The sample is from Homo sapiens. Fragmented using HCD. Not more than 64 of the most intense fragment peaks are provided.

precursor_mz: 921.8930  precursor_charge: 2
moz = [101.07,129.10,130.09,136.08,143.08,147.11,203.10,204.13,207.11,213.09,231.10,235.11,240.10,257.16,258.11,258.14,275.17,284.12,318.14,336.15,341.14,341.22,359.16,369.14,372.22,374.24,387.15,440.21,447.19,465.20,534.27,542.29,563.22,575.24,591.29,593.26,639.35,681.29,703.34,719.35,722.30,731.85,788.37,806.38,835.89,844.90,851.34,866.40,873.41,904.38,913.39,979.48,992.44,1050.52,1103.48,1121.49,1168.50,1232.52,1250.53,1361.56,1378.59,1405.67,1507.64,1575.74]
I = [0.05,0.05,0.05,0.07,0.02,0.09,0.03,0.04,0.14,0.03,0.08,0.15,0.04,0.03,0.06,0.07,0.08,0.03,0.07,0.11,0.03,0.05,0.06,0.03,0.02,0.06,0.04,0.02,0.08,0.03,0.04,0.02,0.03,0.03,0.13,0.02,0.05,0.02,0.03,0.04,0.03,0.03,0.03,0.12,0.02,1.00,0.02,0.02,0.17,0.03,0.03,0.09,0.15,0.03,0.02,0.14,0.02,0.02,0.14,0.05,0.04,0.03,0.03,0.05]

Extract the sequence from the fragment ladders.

The uncharged mass of the precursor at m/z 921.8930 (2+) is 1841.771 Da.

The y series is read from the C-terminus and starts from water plus a proton (19.018):
y1 147.11: +128.09 = K
y2 275.17: +128.06 = Q
y3 374.24: +99.07 = V
y4 534.27: +160.03 = C(+57.02)
y5 591.29: +57.02 = G
y6 719.35: +128.06 = Q
y7 806.38: +87.03 = S
y ion 992.44: +186.06 = a gap that may be W, or A + D, or E + G (this step gives no order)
y ion 1121.49: +129.05 = E
y ion 1250.53: +129.04 = E
y ion 1378.59: +128.06 = Q
y ion 1507.64: +129.05 = E
Intact peptide (MH+) less the final y ion: 335.14 = a stretch of undetermined residues

Stepping through the b ions from the N-terminus, beginning from a proton (1.007):
b2 235.11: +234.10 = a gap that may be A + Y, or F + S, or H + P (this step gives no order)
b3 336.15: +101.04 = T
b4 465.20: +129.05 = E
b5 593.26: +128.06 = Q
b6 722.30: +129.04 = E
b7 851.34: +129.04 = E

Sequence with mass gaps: [gap 234.10]TEQEE[gap 186.06]SQGC(cam)VQK.

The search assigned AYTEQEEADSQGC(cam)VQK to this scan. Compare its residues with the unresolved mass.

234.10: AY, 234.100 by calculation
186.06: AD, 186.064 by calculation
Peptide mass: 1841.774 Da (calculated).

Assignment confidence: high, 99%
Fragment matches: 147.11 [y_1 +K], 275.17 [y_2 +Q], 374.24 [y_3 +V], 534.27 [y_4 +C(cam)], 591.29 [y_5 +G], 719.35 [y_6 +Q], 806.38 [y_7 +S], 992.44 [y_9 +AD], 1121.49 [y_10 +E], 1250.53 [y_11 +E], 1378.59 [y_12 +Q], 1507.64 [y_13 +E], 235.11 [b_2 +AY], 336.15 [b_3 +T], 465.20 [b_4 +E], 593.26 [b_5 +Q], 722.30 [b_6 +E], 851.34 [b_7 +E], 129.10 [y_1-H2O], 130.09 [y_1-NH3], 257.16 [y_2-H2O], 258.14 [y_2-NH3], 788.37 [y_7-H2O], 1103.48 [y_10-H2O], 1232.52 [y_11-H2O], 1361.56 [y_12-NH3], 681.29 [y_12-NH3^2], 318.14 [b_3-H2O], 447.19 [b_4-H2O], 575.24 [b_5-H2O], 207.11 [a_2], 203.10 [internal-TE-CO], 213.09 [internal-TE-H2O], 231.10 [internal-TE], 240.10 [internal-EQ-H2O], 258.11 [internal-EQ], 341.14 [internal-TEQ-H2O], 359.16 [internal-TEQ], 369.14 [internal-EQE-H2O], 387.15 [internal-EQE], 101.07 [immonium Q], 136.08 [immonium Y]